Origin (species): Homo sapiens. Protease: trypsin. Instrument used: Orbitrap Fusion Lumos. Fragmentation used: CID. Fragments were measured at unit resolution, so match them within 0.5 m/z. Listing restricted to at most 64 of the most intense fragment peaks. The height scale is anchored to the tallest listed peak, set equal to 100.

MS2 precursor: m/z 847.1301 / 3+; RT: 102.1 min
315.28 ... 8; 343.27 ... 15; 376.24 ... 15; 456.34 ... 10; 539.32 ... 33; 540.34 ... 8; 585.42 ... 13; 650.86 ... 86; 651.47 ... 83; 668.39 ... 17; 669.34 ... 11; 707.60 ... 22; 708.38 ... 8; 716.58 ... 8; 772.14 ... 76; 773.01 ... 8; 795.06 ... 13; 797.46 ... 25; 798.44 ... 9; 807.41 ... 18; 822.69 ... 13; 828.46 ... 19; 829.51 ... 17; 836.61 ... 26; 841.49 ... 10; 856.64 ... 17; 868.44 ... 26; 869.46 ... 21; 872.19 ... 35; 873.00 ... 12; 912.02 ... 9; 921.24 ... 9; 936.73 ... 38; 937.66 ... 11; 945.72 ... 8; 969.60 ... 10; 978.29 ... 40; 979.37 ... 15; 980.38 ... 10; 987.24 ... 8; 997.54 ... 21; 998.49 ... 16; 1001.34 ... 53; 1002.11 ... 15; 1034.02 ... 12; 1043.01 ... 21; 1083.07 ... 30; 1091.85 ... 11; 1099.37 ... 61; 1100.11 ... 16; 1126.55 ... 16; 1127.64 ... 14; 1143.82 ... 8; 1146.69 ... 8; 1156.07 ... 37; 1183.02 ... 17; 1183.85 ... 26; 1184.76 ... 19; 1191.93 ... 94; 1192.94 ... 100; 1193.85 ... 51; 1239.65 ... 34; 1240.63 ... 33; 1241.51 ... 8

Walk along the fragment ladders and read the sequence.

The neutral mass calculated from the precursor m/z 847.1301 and charge 3+ is 2538.368 Da.

y series read C-terminus first; origin at water plus a proton (19.018):
y1 376.24: +357.22 = K(+229.16)
y2 539.32: +163.08 = Y
y3 668.39: +129.07 = E
y4 797.46: +129.07 = E
y5 868.44: +70.98 = A
y6 997.54: +129.10 = E
y7 1126.55: +129.01 = E
y8 1239.65: +113.10 = L/I
From the final y ion to the whole peptide (MH+): 1299.73 = residues not identified by this step

b ions read from the N-terminal end; the starting point is a proton (1.007):
b1 343.27: +342.26 = L/I with the terminal +229.16
b2 456.34: +113.07 = L/I
b3 585.42: +129.08 = E
b5 828.46: +243.04 = a gap that fits D + Q, or E + N, or G + W, or R + S (order open)

Given the precursor mass, the b ion at 828.46 and the y ion at 1239.65 break bonds that are 472.27 apart: a gap that fits D + K(+229.16) (order open)

Reading, N- to C-terminus: [TMT6plex]-LLE[243.04][472.27]LEEAEEYK[TMT6plex] (unresolved stretches are given as masses). Read L as L or I.

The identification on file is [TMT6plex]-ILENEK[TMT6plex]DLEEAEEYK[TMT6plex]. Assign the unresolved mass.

NE accounts for the 243.04 gap (calc. 243.086).
K[TMT6plex]D accounts for the 472.27 gap (calc. 472.285).
The whole peptide comes to 2538.367 Da, against 2538.368 measured.

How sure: confident
Peak identities: {"y(1)": 376.24, "y(2)": 539.32, "y(3)": 668.39, "y(4)": 797.46, "y(5)": 868.44, "y(6)": 997.54, "y(7)": 1126.55, "y(8)": 1239.65, "y(10)^2": 856.64, "y(11)^2": 921.24, "y(12)^2": 978.29, "y(13)^2": 1043.01, "y(14)^2": 1099.37, "b(1)": 343.27, "b(2)": 456.34, "b(3)": 585.42, "b(5)": 828.46, "b(7)^2": 650.86, "b(8)^2": 707.60, "b(9)^2": 772.14, "b(10)^2": 836.61, "b(11)^2": 872.19, "b(12)^2": 936.73, "b(13)^2": 1001.34, "y(11)-H2O^2": 912.02, "a(1)": 315.28, "p-H2O^3": 841.49, "y(2)+i": 540.34, "y(4)+i": 798.44, "y(6)+i": 998.49, "y(7)+i": 1127.64, "y(8)+i": 1240.63}